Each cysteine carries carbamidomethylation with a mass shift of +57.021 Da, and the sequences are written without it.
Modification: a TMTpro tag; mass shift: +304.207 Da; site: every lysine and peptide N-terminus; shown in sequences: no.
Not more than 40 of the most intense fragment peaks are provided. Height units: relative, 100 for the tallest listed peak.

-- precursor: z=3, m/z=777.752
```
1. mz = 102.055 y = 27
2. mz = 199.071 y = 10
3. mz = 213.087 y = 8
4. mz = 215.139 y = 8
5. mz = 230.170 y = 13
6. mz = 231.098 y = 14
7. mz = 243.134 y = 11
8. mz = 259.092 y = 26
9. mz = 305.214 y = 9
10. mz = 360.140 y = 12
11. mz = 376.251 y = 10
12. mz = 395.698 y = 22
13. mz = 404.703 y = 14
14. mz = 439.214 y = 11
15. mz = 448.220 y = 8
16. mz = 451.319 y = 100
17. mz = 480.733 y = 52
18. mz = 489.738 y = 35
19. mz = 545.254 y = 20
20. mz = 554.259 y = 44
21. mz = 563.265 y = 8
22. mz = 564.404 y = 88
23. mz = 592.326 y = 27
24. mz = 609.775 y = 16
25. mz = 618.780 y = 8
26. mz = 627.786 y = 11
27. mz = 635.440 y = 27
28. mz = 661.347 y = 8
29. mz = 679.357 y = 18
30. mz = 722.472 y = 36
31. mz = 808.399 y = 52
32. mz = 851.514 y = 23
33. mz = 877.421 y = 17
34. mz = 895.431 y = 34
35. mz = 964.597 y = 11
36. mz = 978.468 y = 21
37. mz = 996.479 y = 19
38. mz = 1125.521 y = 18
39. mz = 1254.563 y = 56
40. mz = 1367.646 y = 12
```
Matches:
#1 ATDSESTEEIIESALK | 0.99
Mods: only the fixed ones
Chemical formula: C87[13C]14H169N19[15N]4O38
Calculated monoisotopic mass: 2330.2350 Da
Share of listed intensity explained: 72%
Bond coverage: 14 of 15
Measured neutral mass: 2330.234 Da
Residues the ladder does not order: T2-D3
Explained peaks:
mz,ion
102.055,imm(E)
213.087,int. TE-H2O
215.139,int. EI-CO
231.098,int. TE
243.134,int. EI
259.092,int. EE
305.214,tag ion
360.140,int. TEE
376.251,b1
451.319,y1
564.404,y2
592.326,b3
635.440,y3
661.347,b4-H2O
679.357,b4
722.472,y4
808.399,b5
851.514,y5
877.421,b6-H2O
895.431,b6
964.597,y6
978.468,b7-H2O
996.479,b7
1125.521,b8
1254.563,b9
1367.646,b10

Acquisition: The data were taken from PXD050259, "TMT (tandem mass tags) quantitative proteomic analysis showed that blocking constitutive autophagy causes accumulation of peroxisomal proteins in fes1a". Organism: Arabidopsis thaliana. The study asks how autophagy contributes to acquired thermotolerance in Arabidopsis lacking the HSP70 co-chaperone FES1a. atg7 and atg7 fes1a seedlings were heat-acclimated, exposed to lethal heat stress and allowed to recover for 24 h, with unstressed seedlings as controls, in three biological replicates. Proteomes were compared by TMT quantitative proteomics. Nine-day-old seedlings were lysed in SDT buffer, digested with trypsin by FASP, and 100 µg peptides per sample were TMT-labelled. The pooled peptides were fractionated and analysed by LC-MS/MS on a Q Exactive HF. Conditions of this sample: material: seedlings; medium: MS solid medium. The proteins had been digested by trypsin. Fragmentation by HCD; spectra measured on Q Exactive HF.